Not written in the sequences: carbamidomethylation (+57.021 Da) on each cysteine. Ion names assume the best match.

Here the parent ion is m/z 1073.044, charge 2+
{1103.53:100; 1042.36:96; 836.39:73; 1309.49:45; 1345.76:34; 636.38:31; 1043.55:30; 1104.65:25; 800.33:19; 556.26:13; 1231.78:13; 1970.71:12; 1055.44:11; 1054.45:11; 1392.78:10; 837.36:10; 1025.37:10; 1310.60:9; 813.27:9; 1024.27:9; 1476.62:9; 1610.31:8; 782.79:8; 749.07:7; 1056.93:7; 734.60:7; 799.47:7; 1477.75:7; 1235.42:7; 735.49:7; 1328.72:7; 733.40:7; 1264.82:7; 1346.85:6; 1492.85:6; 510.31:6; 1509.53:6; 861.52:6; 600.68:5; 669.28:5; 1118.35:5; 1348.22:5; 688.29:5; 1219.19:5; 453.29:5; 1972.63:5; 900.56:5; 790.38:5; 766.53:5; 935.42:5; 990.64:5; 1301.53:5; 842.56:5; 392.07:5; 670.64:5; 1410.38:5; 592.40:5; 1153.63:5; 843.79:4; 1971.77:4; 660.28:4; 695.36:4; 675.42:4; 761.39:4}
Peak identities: 636.38 -> y5, 836.39 -> y7, 935.42 -> y8, 1103.53 -> y10, 1231.78 -> y11, 1345.76 -> y12, 1476.62 -> y13, 556.26 -> b5, 669.28 -> b6, 800.33 -> b7, 1042.36 -> b9, 1309.49 -> b12, 1509.53 -> b14, 1970.71 -> b18, 1328.72 -> y12-NH3, 1024.27 -> b9-H2O, 1025.37 -> b9-NH3, 1392.78 -> b13-H2O, 837.36 -> y7 isotope, 1043.55 -> b9 isotope, 1104.65 -> y10 isotope, 1310.60 -> b12 isotope, 1346.85 -> y12 isotope, 1477.75 -> y13 isotope, 1971.77 -> b18 isotope
Match: [Gln->pyro-Glu]-QITDDLMNQPAVTVTNFVR - 99%
Formula: C93H149N25O31S
Protein's organism: Escherichia coli
Observed mass: 2144.073 Da
Residues whose order the peaks leave open: Q1-D5, P10-A11, T13-V14, T15-V18

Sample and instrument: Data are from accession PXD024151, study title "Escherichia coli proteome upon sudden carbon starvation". Species sampled: Escherichia coli. The digest was prepared with trypsin. Instrument: LTQ Orbitrap Elite (fragmentation by CID). Fragment m/z values are accurate only to about 0.5.